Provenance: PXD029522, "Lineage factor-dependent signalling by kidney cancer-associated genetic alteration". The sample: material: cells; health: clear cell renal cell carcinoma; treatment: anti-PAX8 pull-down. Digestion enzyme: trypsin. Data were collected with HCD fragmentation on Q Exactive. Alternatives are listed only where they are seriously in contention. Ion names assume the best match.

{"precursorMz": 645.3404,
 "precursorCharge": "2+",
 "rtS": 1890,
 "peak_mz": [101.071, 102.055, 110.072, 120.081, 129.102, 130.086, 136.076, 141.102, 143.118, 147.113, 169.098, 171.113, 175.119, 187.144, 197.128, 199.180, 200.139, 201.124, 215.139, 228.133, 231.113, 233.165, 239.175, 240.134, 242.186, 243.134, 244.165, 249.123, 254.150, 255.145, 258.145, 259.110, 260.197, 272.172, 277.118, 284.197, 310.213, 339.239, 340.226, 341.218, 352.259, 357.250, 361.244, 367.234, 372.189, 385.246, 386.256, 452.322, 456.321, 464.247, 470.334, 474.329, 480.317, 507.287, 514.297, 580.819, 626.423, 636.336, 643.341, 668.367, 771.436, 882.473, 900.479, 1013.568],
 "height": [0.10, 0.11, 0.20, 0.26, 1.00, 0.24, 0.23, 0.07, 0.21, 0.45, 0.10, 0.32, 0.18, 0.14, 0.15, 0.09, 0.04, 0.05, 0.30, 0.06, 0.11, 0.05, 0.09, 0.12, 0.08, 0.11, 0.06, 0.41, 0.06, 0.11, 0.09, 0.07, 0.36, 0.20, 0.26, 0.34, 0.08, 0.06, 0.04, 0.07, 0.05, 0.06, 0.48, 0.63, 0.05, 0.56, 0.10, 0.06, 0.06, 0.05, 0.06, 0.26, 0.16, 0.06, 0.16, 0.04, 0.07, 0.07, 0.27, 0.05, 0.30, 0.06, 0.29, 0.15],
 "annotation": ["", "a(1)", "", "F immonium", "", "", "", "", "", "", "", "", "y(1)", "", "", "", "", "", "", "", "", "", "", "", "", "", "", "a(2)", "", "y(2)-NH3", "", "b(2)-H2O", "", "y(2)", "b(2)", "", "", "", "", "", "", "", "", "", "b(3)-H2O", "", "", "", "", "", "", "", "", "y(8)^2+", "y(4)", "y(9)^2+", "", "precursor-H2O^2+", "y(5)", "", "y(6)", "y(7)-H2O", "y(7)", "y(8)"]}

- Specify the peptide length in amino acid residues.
  10 residues in total.

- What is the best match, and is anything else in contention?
  EFLEKEELPR (prob. 0.99)

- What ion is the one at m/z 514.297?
  At m/z 514.297 the ion is y(4), which denotes the last 4 residues (ELPR), charge 1+.

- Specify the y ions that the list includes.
  y1, y2, y4, y5, y6, y7, y8 and y9.

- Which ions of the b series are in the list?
  b2.